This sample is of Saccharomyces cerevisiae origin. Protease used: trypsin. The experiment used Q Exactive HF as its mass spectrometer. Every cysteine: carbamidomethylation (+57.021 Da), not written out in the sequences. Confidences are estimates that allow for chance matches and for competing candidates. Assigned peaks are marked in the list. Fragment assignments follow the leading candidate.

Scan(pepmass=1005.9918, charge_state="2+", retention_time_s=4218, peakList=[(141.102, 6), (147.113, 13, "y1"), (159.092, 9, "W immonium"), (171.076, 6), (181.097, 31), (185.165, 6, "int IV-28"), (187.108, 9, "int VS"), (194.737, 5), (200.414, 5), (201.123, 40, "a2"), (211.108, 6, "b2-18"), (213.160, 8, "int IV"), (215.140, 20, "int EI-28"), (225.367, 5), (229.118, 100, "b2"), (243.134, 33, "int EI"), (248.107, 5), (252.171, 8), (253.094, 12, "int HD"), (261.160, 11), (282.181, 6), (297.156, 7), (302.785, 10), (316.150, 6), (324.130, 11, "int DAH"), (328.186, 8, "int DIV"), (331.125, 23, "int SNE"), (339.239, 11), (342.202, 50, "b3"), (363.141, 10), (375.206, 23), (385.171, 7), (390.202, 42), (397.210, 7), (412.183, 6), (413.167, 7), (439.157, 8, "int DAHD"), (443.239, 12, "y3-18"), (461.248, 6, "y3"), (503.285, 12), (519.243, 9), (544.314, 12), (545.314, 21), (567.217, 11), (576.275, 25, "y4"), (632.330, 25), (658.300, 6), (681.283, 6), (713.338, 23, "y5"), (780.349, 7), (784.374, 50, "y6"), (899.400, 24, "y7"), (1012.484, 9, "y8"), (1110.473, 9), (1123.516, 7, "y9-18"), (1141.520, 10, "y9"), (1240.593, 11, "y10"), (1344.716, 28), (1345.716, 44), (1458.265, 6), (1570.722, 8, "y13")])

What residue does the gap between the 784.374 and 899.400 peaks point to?
A residue mass of 115.027, that of aspartate (D), matches the observed gap of 115.026.

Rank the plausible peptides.
1. IDIVSNEVEIDAHDQWK (0.99)